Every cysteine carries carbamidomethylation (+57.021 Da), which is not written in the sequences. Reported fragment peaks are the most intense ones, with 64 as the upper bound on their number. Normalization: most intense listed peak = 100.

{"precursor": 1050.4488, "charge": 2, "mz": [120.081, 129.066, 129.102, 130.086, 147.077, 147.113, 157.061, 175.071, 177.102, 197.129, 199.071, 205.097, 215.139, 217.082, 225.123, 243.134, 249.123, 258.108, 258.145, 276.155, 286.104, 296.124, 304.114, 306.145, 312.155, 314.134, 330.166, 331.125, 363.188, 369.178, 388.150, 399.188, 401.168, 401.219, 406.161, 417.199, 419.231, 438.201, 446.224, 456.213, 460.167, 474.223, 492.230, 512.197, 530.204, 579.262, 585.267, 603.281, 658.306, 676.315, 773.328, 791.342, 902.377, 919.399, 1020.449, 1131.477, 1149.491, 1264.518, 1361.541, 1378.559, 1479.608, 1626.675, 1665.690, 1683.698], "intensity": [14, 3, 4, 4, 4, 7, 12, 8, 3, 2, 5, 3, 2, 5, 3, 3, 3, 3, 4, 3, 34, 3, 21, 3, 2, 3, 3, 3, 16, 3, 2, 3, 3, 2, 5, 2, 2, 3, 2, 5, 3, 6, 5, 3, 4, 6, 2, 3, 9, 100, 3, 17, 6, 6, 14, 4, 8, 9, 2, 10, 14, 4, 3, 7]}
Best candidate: SSELGFTNDETQDPSESEK
Probability correct: 0.99
PTMs: none
Elemental formula: C85H130N22O40
Error: +0.8 ppm
Intensity explained: 94%
Bonds covered: 17 of 18
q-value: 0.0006
Observed mass: 2098.883 Da
Stretches of unproven order: none
Annotation:
- y1, 147.113
- y2, 276.155
- y3, 363.188
- y4, 492.230
- y5, 579.262
- y6, 676.315
- y7, 791.342
- y8, 919.399
- y9, 1020.449
- y10, 1149.491
- y11, 1264.518
- y12, 1378.559
- y13, 1479.608
- y14, 1626.675
- y15, 1683.698
- b2, 175.071
- b3, 304.114
- b4, 417.199
- b5, 474.223
- y1-H2O, 129.102
- y1-NH3, 130.086
- y2-H2O, 258.145
- y6-H2O, 658.306
- y7-H2O, 773.328
- y8-NH3, 902.377
- y10-H2O, 1131.477
- y12-NH3, 1361.541
- y15-H2O, 1665.690
- b2-H2O, 157.061
- b3-H2O, 286.104
- b4-H2O, 399.188
- b5-H2O, 456.213
- b6-H2O, 603.281
- a2, 147.077
- a5, 446.224
- internal GF-CO, 177.102
- internal SE-H2O, 199.071
- internal GF, 205.097
- internal EL-CO, 215.139
- internal SE, 217.082
- internal EL-H2O, 225.123
- internal EL, 243.134
- internal FT, 249.123
- internal PSE-H2O, 296.124
- internal GFT, 306.145
- internal SEL-H2O, 312.155
- internal PSE, 314.134
- internal SEL, 330.166
- internal TND, 331.125
- internal PSES, 401.168
- internal LGFT, 419.231
- internal TNDE, 460.167
- internal PSESE, 530.204
- immonium F, 120.081

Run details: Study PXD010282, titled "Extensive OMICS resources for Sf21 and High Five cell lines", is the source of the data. Organisms in this study: Spodoptera frugiperda and Trichoplusia ni. The sample: strain: Sf21; material: cells; extract: tryptic peptides, high pH reversed-phase prefractionated; method: MaxQuant Andromeda peak list, HCD FTMS. Peptides were generated by digestion with trypsin. Fragment m/z values are singly charged equivalents where a charge could be assigned, and as recorded otherwise.